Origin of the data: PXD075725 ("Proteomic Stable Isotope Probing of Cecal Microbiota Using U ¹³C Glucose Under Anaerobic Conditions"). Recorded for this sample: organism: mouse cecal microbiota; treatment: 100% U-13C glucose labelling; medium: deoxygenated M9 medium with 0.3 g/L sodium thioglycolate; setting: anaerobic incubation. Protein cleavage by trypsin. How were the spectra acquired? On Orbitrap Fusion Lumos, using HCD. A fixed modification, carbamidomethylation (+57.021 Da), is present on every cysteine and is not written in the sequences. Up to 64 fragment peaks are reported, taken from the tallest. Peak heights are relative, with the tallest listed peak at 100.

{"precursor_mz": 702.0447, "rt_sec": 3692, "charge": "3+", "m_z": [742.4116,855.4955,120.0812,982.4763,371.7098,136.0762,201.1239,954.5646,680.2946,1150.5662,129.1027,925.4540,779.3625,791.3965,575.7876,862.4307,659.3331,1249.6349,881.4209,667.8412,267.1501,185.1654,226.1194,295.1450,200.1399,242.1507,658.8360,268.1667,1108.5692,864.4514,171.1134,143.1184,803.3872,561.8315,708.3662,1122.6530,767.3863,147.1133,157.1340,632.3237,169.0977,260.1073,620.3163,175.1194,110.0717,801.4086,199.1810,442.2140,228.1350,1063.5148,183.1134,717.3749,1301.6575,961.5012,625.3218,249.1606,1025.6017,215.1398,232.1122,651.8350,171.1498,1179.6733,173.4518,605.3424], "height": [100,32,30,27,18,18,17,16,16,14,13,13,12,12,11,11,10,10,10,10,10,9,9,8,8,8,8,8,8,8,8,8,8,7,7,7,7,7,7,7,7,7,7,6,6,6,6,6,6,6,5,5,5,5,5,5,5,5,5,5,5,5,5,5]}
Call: SRVYNFSAGPAVLPEEVLR - 99%
Formula: C95H150N26O28
Calculated monoisotopic mass: 2103.1113 Da
Error: +0.5 ppm
Explained intensity: 55%
Cleavages seen: 9 of 18
Residues the ladder does not order: S1-N5, S7-A8, P14-L18
Assigned peaks: 120.0812 immonium F, 136.0762 immonium Y, 143.1184 internal-AV-28, 169.0977 internal-PA, 171.1134 internal-AV, 175.1194 y1, 226.1194 internal-AGP, 268.1667 internal-PAV, 371.7098 y6^2, 561.8315 y10^2, 575.7876 b11^2, 620.3163 b5, 625.3218 b12^2, 742.4116 y6, 767.3863 b6, 855.4955 y7, 925.4540 b8, 954.5646 y8, 982.4763 b9, 1025.6017 y9, 1122.6530 y10, 1150.5662 b11, 1179.6733 y11, 1249.6349 b12